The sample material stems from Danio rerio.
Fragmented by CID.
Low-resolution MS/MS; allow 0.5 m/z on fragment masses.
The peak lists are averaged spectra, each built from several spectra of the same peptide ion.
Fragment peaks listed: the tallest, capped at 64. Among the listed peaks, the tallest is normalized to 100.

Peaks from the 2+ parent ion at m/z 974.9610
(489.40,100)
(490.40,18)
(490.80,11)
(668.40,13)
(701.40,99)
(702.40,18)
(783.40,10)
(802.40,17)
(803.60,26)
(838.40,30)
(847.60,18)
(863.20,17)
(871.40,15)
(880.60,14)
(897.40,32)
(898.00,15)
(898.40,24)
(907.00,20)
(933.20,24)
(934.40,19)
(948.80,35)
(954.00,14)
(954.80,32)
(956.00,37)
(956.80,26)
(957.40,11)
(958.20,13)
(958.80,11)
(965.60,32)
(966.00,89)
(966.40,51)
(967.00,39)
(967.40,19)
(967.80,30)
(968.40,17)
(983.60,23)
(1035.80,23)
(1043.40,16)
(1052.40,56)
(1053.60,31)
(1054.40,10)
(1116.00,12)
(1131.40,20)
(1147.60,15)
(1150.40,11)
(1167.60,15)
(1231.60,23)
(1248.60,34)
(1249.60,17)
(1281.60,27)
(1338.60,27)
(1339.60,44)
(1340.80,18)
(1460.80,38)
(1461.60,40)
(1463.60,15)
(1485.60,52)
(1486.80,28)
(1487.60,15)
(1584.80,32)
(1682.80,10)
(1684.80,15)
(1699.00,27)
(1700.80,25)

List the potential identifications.
  HLNVFGNDYSTPDGTGVR (confident, 99%)

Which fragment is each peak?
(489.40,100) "y_5"
(490.40,18) "y_5 isotope"
(490.80,11) "unknown"
(668.40,13) "b_6"
(701.40,99) "y_7"
(702.40,18) "y_7 isotope"
(783.40,10) "unknown"
(802.40,17) "y_8"
(803.60,26) "unknown"
(838.40,30) "b_16 2+"
(847.60,18) "unknown"
(863.20,17) "unknown"
(871.40,15) "y_9-H2O"
(880.60,14) "b_8-NH3"
(897.40,32) "b_8"
(898.00,15) "unknown"
(898.40,24) "unknown"
(907.00,20) "unknown"
(933.20,24) "unknown"
(934.40,19) "unknown"
(948.80,35) "unknown"
(954.00,14) "unknown"
(954.80,32) "unknown"
(956.00,37) "unknown"
(956.80,26) "unknown"
(957.40,11) "unknown"
(958.20,13) "unknown"
(958.80,11) "unknown"
(965.60,32) "unknown"
(966.00,89) "precursor-H2O 2+"
(966.40,51) "unknown"
(967.00,39) "unknown"
(967.40,19) "unknown"
(967.80,30) "unknown"
(968.40,17) "unknown"
(983.60,23) "unknown"
(1035.80,23) "unknown"
(1043.40,16) "b_9-NH3"
(1052.40,56) "y_10"
(1053.60,31) "y_10 isotope"
(1054.40,10) "unknown"
(1116.00,12) "unknown"
(1131.40,20) "unknown"
(1147.60,15) "b_10"
(1150.40,11) "unknown"
(1167.60,15) "y_11"
(1231.60,23) "b_11-NH3"
(1248.60,34) "b_11"
(1249.60,17) "b_11 isotope"
(1281.60,27) "y_12"
(1338.60,27) "y_13"
(1339.60,44) "unknown"
(1340.80,18) "unknown"
(1460.80,38) "b_13"
(1461.60,40) "unknown"
(1463.60,15) "unknown"
(1485.60,52) "y_14"
(1486.80,28) "unknown"
(1487.60,15) "unknown"
(1584.80,32) "y_15"
(1682.80,10) "unknown"
(1684.80,15) "unknown"
(1699.00,27) "y_16"
(1700.80,25) "unknown"